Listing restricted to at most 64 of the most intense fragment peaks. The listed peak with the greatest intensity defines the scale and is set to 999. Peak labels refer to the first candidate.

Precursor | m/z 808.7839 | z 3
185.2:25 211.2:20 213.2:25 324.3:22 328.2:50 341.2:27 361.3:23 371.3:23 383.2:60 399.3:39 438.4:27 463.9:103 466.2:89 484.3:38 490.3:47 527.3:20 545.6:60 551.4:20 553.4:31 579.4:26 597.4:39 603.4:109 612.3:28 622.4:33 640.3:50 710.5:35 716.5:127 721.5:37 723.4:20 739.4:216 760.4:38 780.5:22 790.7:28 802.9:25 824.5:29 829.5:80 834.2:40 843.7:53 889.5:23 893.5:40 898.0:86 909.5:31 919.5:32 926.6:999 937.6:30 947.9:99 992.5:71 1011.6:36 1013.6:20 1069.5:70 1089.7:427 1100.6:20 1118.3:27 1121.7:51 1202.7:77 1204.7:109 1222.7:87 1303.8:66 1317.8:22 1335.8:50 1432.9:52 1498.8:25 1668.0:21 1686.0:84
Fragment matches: 185.2: a2; 213.2: b2; 328.2: b3; 361.3: y3; 371.3: a4; 399.3: b4; 463.9: y8++; 490.3: y4; 603.4: y5; 622.4: b7-H2O; 640.3: b7; 716.5: y6; 721.5: b8-H2O; 739.4: b8; 829.5: y7; 843.7: y15++; 893.5: b10; 909.5: y8-NH3; 926.6: y8; 992.5: b11; 1089.7: y9; 1121.7: b12; 1202.7: y10; 1204.7: b13-H2O; 1222.7: b13; 1303.8: y11; 1317.8: b14-H2O; 1335.8: b14; 1432.9: y12; 1498.8: b15; 1668.0: y15-H2O; 1686.0: y15
Candidate: LVDAPSGVPGVETLYPLLLESVR (99%)
Modifications: none
Calculated mass: 2423.3312 Da
Explained intensity: 73%
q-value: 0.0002
Precursor neutral mass: 2423.330 Da
Stretches of unproven order: L1-V2, P5-G7, P9-G10, S21-R23

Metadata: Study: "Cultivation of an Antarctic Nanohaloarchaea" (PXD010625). Peptides were generated by digestion with trypsin. MS/MS acquired on Orbitrap Fusion Lumos. Fragment m/z values are accurate only to about 0.5.